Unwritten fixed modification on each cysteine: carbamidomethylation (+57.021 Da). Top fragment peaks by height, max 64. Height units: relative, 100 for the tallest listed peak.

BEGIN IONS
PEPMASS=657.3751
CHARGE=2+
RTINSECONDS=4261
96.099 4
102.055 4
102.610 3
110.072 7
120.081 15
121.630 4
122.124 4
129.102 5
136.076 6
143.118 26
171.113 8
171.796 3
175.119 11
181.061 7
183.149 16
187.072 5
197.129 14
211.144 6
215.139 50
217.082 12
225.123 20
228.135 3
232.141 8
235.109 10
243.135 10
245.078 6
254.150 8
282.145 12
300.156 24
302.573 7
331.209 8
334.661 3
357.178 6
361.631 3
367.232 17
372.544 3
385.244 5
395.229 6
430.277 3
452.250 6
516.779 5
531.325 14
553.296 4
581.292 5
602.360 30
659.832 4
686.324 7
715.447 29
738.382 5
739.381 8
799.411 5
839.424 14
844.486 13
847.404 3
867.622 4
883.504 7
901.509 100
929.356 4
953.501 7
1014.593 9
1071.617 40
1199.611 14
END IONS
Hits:
* EIGIGEIATVVGR	99%
PTMs: none; Calculated mass: 1312.7351 Da; Precursor mass error: +0.4 ppm; Intensity explained: 65%; Bonds covered: 11 of 12; Protein: 2,3-bisphosphoglycerate-independent phosphoglycerate mutase (ASPBRDRAFT_125061, A0A1L9UK64); Location: 183-195; Species: Aspergillus brasiliensis; Order not fixed by the main ion series: E1-I2
Fragment assignments: a1 102.055; internal-IG-CO 143.118; internal-IG 171.113; y1 175.119; internal-GE 187.072; a2 215.139; b2-H2O 225.123; internal-GIG 228.135; y2 232.141; b2 243.135; b3-H2O 282.145; b3 300.156; y3 331.209; internal-GIGE 357.178; internal-IATV 385.244; b4-H2O 395.229; y4 430.277; b5-H2O 452.250; y5 531.325; b6-H2O 581.292; y6 602.360; y7 715.447; y8 844.486; y9-H2O 883.504; y9 901.509; y10 1014.593; y11 1071.617

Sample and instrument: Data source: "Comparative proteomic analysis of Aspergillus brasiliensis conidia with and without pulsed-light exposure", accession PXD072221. In terms of species, the sample is from Aspergillus brasiliensis CBS 101740. The proteins underwent trypsin digestion. Mass spectrometer used: Q Exactive HF.